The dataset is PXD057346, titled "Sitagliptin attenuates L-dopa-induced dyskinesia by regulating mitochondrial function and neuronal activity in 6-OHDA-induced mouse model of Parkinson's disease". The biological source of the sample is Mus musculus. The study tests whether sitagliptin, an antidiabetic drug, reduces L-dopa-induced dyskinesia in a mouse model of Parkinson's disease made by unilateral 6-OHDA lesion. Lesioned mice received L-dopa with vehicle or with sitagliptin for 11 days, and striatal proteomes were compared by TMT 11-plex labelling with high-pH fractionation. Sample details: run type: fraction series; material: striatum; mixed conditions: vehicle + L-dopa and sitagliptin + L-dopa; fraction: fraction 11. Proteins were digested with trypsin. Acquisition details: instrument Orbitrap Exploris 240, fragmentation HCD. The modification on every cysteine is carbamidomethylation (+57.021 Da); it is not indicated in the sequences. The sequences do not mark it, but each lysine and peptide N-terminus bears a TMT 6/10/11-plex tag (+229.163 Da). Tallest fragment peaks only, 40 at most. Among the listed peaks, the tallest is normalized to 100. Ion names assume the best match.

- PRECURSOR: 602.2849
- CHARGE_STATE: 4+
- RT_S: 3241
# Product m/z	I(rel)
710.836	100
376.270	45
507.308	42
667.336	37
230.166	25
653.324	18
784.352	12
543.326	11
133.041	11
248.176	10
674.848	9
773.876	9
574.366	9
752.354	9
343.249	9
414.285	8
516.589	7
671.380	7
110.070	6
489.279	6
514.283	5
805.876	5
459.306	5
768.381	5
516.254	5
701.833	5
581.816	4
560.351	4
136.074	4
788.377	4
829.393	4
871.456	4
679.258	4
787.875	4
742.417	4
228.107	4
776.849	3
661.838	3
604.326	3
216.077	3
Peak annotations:
| m/z | ion |
|---|---|
| 376.270 | y1 |
| 507.308 | y2 |
| 667.336 | y3 |
| 768.381 | y4 |
| 343.249 | b1 |
| 414.285 | b2 |
| 543.326 | b3 |
| 671.380 | b4 |
| 742.417 | b5 |
| 871.456 | b6 |
| 514.283 | b7^2 |
| 653.324 | b9^2 |
| 710.836 | b10^2 |
| 784.352 | b11^2 |
| 701.833 | b10-18^2 |
| 133.041 | Imm-C(cam) |
| 136.074 | Imm-Y |
| 230.166 | whole tag |
Top candidate: LAEQAERYDDM[+15.9949]ATCMK, high
Share of listed intensity explained: 74%; Cleavages seen: 14 of 15; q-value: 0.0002; Protein: 14-3-3 protein theta (Ywhaq, P68254); Residues: 12-27; Organism: Mus musculus; Neutral mass: 2405.110 Da; Residues the ladder does not order: Y8-D9